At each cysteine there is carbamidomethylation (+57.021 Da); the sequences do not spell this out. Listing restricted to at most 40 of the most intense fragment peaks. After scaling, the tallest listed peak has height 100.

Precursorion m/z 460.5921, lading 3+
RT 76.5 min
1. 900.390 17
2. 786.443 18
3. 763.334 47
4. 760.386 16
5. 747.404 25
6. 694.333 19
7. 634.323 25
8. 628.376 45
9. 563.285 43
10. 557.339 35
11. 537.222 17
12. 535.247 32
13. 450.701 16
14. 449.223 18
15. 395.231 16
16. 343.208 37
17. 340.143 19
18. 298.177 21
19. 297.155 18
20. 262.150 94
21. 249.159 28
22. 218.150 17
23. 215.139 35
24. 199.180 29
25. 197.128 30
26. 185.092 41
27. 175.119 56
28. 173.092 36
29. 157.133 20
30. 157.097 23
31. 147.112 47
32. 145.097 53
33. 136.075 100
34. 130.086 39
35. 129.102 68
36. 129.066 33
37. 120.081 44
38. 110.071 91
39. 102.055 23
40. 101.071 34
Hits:
* [Delta:H(2)C(2)]-SALPAQSAATLPAR (85%)
* other (15%)
Calculated monoisotopic mass: 1378.7569 Da
Precursor mass error: -1.7 ppm
Intensity explained: 24%
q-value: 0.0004
Precursor neutral mass: 1378.754 Da
Fragment assignments: y1 (175.119); y3 (343.208); y5 (557.339); y6 (628.376); y8 (786.443); b2 (185.092); b3 (298.177); b4 (395.231); a2 (157.097); int(PAQ) (297.155); imm(Q) (101.071)

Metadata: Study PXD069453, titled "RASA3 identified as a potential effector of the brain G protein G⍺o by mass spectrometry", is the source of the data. Origin (species): Mus musculus. The proteins underwent trypsin digestion. The mass spectrometer used was Q Exactive Plus, with HCD as the fragmentation method.